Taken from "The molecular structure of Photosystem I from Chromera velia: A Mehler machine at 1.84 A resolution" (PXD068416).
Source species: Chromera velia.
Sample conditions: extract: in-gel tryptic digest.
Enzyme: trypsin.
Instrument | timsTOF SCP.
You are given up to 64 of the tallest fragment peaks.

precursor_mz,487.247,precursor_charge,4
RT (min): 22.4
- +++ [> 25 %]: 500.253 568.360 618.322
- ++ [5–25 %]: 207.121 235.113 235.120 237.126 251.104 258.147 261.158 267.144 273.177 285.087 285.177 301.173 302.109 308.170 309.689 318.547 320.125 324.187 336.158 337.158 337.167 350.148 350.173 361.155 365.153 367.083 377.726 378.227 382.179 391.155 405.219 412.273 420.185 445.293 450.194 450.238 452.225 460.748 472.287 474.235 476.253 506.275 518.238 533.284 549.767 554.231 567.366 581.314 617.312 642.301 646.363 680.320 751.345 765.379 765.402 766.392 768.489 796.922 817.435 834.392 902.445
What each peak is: 618.322 [y6]; 765.379 [y7 +F]; 902.445 [y8 +H]; 500.253 [y9++ +P]; 405.219 [b4]; 533.284 [b5 +Q]; 267.144 [b5++]; 646.363 [b6 +I]; 474.235 [b8++ +WD]; 642.301 [y11-NH3++]; 834.392 [b15-NH3++]; 308.170 [internal-VAH]; 337.158 [internal-AHQ]; 554.231 [internal-PHFGD]
Proposed peptide: PVAHQIWDPHFGDALSR
Estimated probability: 90%
Other contenders: none
Calculated mass: 1944.9595 Da | Cleavages seen: 7 of 16 | From protein: photosystem I (psaB, D9IXI4)